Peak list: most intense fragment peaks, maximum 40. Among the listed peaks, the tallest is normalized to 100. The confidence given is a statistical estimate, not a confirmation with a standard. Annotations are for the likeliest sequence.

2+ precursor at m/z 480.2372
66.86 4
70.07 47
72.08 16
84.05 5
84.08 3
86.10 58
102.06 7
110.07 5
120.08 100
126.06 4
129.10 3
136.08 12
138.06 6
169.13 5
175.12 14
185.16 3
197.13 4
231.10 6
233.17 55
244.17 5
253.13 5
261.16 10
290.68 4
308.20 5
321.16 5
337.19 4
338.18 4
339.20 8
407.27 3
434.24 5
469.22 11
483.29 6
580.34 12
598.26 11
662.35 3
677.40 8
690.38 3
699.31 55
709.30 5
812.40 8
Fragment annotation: 175.12 is y1 +R, 338.18 is y2 +Y, 469.22 is y3 +M, 598.26 is y4 +E, 699.31 is y5 +T, 812.40 is y6 +L, 261.16 is b2 +FL, 321.16 is y2-NH3, 233.17 is a2, 231.10 is int. TE, 84.05 is immonium E-H2O, 86.10 is immonium L/I, 102.06 is immonium E, 120.08 is immonium F, 136.08 is immonium Y
Matches:
  FLTEMYR [secure]
Formula: C44H66N10O12S | Monoisotopic mass: 958.4582 Da | Mass error: +1.7 ppm | Explained intensity: 67% | Cleavages seen: 6 of 6 | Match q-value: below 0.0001 | Protein: Transcriptional regulator, TetR family (Pden_1121, A1B135) | Location: 209-215 | Measured neutral mass: 958.460 Da

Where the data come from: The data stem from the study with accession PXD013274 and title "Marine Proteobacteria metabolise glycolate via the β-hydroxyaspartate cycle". Sample origin: Paracoccus denitrificans PD1222. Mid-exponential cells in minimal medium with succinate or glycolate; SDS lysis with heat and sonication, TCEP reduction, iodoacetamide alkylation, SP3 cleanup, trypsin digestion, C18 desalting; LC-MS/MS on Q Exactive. Experimental condition: strain: PD1222; material: cells; time: mid-exponential phase; extract: SDS lysate, tryptic peptides (SP3). The digesting enzyme was trypsin. Measured on Q Exactive.